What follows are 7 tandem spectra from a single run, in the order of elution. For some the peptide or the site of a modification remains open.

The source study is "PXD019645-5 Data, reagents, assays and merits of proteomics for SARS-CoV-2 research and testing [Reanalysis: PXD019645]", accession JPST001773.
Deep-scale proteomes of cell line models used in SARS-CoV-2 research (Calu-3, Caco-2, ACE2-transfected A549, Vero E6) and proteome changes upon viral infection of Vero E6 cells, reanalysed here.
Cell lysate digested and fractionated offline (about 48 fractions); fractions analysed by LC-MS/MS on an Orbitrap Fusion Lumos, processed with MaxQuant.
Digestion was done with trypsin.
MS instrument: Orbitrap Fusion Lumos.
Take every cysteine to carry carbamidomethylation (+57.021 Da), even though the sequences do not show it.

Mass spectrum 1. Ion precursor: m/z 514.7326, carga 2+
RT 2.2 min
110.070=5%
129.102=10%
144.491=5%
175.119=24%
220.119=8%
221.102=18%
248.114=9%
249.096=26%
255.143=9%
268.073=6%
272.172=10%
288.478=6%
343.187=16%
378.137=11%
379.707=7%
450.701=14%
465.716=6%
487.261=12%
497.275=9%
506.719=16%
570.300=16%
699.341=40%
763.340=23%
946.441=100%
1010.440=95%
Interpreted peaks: 699.341 -> y6-CH4SO, 249.096 -> b2-NH3, 175.119 -> y1, 763.340 -> y6, 570.300 -> y5-CH4SO, 450.701 -> y7++, 487.261 -> y4, 378.137 -> b3-NH3, 272.172 -> y2, 255.143 -> y2-NH3, 248.114 -> b2-H2O, 110.070 -> H immonium
Peptide: QHEM(+15.99)QSPR - 95%

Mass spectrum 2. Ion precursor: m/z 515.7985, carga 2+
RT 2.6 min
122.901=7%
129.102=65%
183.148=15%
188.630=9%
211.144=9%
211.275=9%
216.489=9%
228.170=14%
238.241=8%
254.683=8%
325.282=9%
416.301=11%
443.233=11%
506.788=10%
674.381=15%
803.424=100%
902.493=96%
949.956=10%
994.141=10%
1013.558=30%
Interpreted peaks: 803.424 -> y6, 902.493 -> y7, 129.102 -> y1-H2O, 674.381 -> y5, 228.170 -> b2, 416.301 -> y3, 443.233 -> y7-NH3++, 506.788 -> parent-H2O++, 211.144 -> b2-NH3
Peptide: KVEEELRK - 85%

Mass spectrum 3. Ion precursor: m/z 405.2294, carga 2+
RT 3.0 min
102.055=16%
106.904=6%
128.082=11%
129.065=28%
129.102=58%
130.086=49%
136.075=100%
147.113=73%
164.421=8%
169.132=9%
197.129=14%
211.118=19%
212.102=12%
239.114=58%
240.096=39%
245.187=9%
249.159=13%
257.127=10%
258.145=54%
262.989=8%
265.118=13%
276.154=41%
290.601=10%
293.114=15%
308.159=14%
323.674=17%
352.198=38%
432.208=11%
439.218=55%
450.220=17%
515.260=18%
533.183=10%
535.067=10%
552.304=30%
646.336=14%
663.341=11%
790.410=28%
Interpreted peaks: none made
Peptide: no reliable match

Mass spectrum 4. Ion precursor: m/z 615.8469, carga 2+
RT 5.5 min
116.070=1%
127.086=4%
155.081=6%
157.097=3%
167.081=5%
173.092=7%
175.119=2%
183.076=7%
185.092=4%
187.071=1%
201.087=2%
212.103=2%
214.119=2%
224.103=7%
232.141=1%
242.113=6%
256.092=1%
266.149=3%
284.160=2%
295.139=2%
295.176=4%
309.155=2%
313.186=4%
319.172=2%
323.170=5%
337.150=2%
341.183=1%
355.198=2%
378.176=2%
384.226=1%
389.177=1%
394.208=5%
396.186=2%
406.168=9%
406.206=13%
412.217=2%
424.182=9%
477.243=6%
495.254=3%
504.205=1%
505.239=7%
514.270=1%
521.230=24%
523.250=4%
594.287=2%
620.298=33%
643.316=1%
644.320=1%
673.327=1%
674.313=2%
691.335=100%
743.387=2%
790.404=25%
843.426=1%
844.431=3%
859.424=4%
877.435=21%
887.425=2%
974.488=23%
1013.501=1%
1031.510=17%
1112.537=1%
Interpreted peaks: none made
Peptide: unassigned

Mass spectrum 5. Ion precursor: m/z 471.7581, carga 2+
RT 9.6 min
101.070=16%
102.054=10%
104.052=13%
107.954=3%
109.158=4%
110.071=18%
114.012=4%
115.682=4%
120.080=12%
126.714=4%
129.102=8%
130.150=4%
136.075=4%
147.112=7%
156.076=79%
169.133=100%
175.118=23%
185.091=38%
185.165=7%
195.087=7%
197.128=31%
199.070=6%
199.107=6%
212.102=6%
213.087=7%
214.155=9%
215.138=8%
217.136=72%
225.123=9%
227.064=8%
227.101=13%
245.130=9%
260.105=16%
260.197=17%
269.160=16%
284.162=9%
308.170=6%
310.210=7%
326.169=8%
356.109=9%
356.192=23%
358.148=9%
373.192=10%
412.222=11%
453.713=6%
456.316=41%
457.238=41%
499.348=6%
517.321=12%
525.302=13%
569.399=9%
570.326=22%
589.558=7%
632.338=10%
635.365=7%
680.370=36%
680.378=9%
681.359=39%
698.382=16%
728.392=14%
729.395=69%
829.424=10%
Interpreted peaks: none made
Peptide: unassigned

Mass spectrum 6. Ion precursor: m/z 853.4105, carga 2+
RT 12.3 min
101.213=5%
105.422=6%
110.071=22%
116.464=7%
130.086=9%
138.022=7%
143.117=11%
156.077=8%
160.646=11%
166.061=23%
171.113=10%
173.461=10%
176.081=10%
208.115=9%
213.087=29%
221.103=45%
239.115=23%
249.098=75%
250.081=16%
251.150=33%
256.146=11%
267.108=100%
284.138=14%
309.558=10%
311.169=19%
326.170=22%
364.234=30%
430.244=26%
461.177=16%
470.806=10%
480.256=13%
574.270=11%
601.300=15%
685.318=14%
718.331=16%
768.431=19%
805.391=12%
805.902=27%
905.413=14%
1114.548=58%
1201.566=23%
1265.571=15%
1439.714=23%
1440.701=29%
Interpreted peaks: 267.108 -> b2, 249.098 -> b2-H2O, 1114.548 -> y8, 213.087 -> PD internal, 430.244 -> y3, 1439.714 -> y11, 239.115 -> a2, 326.170 -> PDL internal, 110.071 -> H immonium, 718.331 -> y5, 461.177 -> b4-H2O, 284.138 -> PW internal, 256.146 -> PW-CO internal, 130.086 -> y1-NH3
Peptide: EHPDLPLWCQPWK - 85%

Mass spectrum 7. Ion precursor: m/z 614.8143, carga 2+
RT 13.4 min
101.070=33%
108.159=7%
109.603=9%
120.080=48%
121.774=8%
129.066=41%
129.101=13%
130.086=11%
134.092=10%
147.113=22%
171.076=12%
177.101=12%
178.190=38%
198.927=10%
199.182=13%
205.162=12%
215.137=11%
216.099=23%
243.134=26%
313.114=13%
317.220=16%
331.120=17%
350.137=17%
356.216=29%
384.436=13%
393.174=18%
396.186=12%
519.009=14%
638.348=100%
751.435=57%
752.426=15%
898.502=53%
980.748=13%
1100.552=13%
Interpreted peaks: none made
Peptide: unidentified